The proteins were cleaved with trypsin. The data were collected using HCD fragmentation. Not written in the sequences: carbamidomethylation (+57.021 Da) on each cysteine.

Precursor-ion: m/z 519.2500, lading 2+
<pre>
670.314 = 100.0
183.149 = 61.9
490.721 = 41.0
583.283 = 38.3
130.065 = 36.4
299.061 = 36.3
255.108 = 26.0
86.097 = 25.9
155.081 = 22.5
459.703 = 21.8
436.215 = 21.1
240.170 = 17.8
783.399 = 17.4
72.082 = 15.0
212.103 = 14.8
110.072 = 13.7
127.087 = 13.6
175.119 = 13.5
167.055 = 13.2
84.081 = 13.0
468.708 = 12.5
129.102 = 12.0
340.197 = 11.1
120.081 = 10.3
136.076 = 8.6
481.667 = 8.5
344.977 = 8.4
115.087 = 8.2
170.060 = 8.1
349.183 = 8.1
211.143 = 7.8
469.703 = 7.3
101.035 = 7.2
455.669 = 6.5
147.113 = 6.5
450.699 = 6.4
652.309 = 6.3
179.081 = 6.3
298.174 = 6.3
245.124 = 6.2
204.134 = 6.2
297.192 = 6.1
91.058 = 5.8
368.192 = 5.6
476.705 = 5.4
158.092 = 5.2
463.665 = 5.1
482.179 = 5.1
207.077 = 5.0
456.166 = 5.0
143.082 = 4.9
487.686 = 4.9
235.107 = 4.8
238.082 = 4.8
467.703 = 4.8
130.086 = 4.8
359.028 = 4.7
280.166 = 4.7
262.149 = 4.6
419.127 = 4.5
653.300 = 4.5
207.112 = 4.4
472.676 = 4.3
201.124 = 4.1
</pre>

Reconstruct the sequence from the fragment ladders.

Neutral mass 1036.485 Da (precursor m/z 519.2500, 2+).

y series, C-terminal end first, starting from the mass of water plus a proton (19.018):
y1 175.119: +156.101 = R
y2 262.149: +87.030 = S
y3 349.183: +87.034 = S
y4 436.215: +87.032 = S
y5 583.283: +147.068 = F
y6 670.314: +87.031 = S
y7 783.399: +113.085 = L/I
From the final y ion to the whole peptide (MH+): 254.09 = a gap that this step does not resolve

Start at 1.007 (a proton) and follow the b series from the N-terminus:
b1 101.035: +100.028 = G with the terminal +43.01
b3 255.108: +154.073 = maybe G + P; order not shown
b4 368.192: +113.084 = L/I

Sequence with mass gaps: [Carbamyl]-G[gap 154.073]LSFSSSR. Leu and Ile weigh the same, so both are written L.

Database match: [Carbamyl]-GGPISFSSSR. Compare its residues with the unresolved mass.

154.073: GP, 154.074 by calculation
Peptide mass: 1036.494 Da (calculated).

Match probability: 0.90
Labelled peaks: 86.097 = imm(L/I); 101.035 = b1; 120.081 = imm(F); 158.092 = y1-NH3; 175.119 = y1; 245.124 = y2-NH3; 255.108 = b3; 262.149 = y2; 280.166 = int(PIS-H2O); 298.174 = int(PIS); 340.197 = a4; 349.183 = y3; 368.192 = b4; 436.215 = y4; 583.283 = y5; 652.309 = y6-H2O; 670.314 = y6; 783.399 = y7